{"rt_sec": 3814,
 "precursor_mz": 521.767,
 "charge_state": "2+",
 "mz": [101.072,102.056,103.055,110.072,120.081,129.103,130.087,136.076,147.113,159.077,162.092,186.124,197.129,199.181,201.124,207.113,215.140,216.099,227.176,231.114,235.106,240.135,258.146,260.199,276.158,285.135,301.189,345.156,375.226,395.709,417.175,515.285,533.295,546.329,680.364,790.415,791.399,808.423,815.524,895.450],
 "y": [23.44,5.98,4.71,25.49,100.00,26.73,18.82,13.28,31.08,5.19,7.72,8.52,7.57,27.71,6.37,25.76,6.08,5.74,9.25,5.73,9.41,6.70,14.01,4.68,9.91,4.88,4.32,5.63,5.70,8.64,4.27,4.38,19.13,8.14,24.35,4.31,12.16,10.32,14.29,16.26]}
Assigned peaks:
| m/z | ion |
|---|---|
| 147.113 | y1 +K |
| 276.158 | y2 +E |
| 375.226 | y3 +V |
| 533.295 | y5 +GT |
| 680.364 | y6 +F |
| 808.423 | y7 +Q |
| 895.450 | y8 +S |
| 235.106 | b2 +FS |
| 129.103 | y1-H2O |
| 130.087 | y1-NH3 |
| 258.146 | y2-H2O |
| 515.285 | y5-H2O |
| 790.415 | y7-H2O |
| 791.399 | y7-NH3 |
| 395.709 | y7-H2O++ |
| 345.156 | b3-H2O |
| 207.113 | a2 |
| 159.077 | internal GT |
| 201.124 | internal TV |
| 216.099 | internal SQ |
| 101.072 | imm(Q) |
| 102.056 | imm(E) |
| 120.081 | imm(F) |
Rank 1: FSQFGTVEK
Match confidence: 0.99
Calculated monoisotopic mass: 1041.5131 Da | Share of listed intensity explained: 71% | Taxon: Homo sapiens | Stretches of unproven order: G5-T6

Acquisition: This sample is of Homo sapiens origin. Sample details: method: Q Exactive, LC-MS/MS. The spectra were recorded with HCD fragmentation.